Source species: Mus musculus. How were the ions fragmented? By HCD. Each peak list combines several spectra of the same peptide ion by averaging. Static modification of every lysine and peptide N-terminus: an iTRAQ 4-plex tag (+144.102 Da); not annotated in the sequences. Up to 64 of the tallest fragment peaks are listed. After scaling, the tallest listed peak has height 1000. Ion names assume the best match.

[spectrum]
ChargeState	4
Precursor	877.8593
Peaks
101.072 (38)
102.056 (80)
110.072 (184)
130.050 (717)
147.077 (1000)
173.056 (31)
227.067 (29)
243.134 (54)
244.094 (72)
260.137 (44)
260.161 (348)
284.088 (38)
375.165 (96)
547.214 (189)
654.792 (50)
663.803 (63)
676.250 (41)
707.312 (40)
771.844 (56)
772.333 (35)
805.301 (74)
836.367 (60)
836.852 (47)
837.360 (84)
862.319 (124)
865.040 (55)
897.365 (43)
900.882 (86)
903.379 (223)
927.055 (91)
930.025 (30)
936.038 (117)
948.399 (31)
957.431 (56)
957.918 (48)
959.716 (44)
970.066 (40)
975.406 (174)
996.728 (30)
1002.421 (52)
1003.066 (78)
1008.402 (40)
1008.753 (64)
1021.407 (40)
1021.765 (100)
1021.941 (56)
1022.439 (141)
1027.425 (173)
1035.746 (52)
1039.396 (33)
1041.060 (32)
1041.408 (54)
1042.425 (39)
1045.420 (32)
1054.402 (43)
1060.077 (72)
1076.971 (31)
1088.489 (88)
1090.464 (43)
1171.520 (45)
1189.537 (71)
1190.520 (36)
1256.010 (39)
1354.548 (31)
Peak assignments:
101.072	imm(Q)
102.056	imm(E)
110.072	imm(H)
130.050	y1-NH3
147.077	y1
173.056	int DG
243.134	y2-NH3
244.094	int QD
260.137	b1
260.161	y2
375.165	b2
547.214	b4
654.792	b11-H2O^2
663.803	b11^2
676.250	b5
707.312	b12^2
771.844	b13^2
772.333	b13^2 M+1
805.301	b6
836.367	b14^2
862.319	b7
900.882	b15^2
936.038	b23^3
957.431	b16^2
957.918	b16^2 M+1
959.716	b24^3
975.406	b8
1021.941	b17^2
1039.396	y18-H2O^2
1045.420	y28^3
1060.077	b27^3
1088.489	b9
1090.464	b18^2
1171.520	b10-H2O
1189.537	b10
Assignment: DDGDEEGLLTHSEEELEHS[Phospho]QDTDAEDGALQ (prob. 60%) or DDGDEEGLLTHSEEELEHSQDT[Phospho]DAEDGALQ (prob. 35%)
Species: Mus musculus